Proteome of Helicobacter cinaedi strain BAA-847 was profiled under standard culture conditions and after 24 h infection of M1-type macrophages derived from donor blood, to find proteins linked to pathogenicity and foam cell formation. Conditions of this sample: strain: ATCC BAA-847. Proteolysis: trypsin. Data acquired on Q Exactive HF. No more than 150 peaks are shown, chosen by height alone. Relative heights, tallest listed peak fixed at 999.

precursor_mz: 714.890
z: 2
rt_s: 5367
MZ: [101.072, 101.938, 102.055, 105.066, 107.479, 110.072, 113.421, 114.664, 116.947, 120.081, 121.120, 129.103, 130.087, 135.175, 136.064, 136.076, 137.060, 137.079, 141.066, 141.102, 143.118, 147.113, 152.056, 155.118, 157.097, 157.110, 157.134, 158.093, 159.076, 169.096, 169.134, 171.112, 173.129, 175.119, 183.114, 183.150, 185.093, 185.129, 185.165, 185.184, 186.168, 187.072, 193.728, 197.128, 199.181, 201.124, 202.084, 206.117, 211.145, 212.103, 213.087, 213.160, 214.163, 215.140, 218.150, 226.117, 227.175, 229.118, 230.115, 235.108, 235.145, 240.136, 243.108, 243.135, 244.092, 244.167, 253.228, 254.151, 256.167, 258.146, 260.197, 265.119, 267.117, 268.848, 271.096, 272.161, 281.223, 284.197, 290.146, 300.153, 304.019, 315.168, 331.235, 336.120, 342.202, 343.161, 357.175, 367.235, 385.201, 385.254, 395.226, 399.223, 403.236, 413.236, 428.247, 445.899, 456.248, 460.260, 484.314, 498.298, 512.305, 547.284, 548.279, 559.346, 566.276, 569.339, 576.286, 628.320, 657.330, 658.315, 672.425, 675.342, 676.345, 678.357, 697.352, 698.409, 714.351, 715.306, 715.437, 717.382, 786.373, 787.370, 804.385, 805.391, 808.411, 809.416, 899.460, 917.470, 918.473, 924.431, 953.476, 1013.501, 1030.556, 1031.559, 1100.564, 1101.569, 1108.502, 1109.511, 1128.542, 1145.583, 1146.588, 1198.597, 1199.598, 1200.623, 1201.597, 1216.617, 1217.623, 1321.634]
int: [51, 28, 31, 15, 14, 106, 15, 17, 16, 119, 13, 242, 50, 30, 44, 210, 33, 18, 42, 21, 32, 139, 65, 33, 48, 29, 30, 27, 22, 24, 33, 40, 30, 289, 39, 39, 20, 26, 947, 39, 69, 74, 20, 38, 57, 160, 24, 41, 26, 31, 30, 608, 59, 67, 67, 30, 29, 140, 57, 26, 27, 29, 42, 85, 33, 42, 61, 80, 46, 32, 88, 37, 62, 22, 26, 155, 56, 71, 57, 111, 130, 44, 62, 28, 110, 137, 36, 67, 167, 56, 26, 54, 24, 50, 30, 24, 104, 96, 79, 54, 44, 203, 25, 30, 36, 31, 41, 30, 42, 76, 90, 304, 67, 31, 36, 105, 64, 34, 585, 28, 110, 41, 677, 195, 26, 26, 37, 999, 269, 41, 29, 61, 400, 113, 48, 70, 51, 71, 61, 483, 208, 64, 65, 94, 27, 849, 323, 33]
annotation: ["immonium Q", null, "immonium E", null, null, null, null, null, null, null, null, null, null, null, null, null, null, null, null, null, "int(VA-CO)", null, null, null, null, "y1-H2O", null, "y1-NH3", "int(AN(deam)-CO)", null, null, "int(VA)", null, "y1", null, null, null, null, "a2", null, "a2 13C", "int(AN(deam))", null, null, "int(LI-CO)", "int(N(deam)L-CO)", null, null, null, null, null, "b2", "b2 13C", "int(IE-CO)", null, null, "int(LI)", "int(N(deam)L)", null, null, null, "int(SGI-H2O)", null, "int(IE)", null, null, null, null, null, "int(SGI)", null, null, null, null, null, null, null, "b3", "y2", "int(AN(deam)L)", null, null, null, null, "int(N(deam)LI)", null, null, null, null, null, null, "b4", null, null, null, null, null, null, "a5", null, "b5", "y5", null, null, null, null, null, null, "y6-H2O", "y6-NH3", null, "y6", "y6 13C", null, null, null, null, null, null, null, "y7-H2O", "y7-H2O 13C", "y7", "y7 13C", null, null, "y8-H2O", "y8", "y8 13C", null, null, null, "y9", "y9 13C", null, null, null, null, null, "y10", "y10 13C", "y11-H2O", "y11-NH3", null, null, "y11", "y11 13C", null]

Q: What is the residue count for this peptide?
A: Number of residues: 13.

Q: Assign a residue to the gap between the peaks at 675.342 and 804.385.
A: Spacing 129.043 -> glutamate (E), residue mass 129.043.

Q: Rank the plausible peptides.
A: LVAN(deam)LIEQSGIDR, very strong, 99%

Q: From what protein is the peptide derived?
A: Ribose-phosphate pyrophosphokinase (prsA, A0AAI8MN56), residues 111 to 123.

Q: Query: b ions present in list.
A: b2, b3, b4 and b5.